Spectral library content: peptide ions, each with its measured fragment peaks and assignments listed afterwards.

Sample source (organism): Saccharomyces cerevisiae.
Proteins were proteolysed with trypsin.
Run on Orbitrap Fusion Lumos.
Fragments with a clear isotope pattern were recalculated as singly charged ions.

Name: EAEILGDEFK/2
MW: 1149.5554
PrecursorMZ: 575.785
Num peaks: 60
183.077 16 b2-H2O
185.092 2
197.129 7
199.181 2 int(IL-CO)
201.087 13 b2
203.122 35
215.139 5 int(EI-CO)
227.176 1 int(IL)
231.117 20
243.134 5 int(EI)
245.077 2 int(DE)
276.171 2 y2-H2O
284.125 6
286.140 3 int(LGD)
288.204 23
294.182 22 y2
302.099 8 int(GDE)
302.154 6
312.120 21 b3-H2O
314.172 2 int(AEI)
330.130 19 b3
354.683 3 y6^2
379.199 6
387.188 2
397.209 17
405.214 8 y3-H2O
407.193 2
415.183 4 int(LGDE)
415.219 2 a4
421.173 2
423.225 8 y3
424.718 16
425.205 9 b4-H2O
443.214 4 b4
449.168 3 int(GDEF)
516.246 1
517.231 1
517.274 3
534.257 3
538.252 7 y4
561.231 5
562.249 4
595.273 84 y5
632.268 2
664.342 8
690.346 3 y6-H2O
708.357 100 y6
733.360 1
751.374 22
821.441 35 y7
830.414 2
831.404 3
848.426 60
901.454 2
902.443 2
919.464 48
932.473 6 y8-H2O
950.483 24 y8
1018.531 5
1021.521 5 y9
Certainty: very strong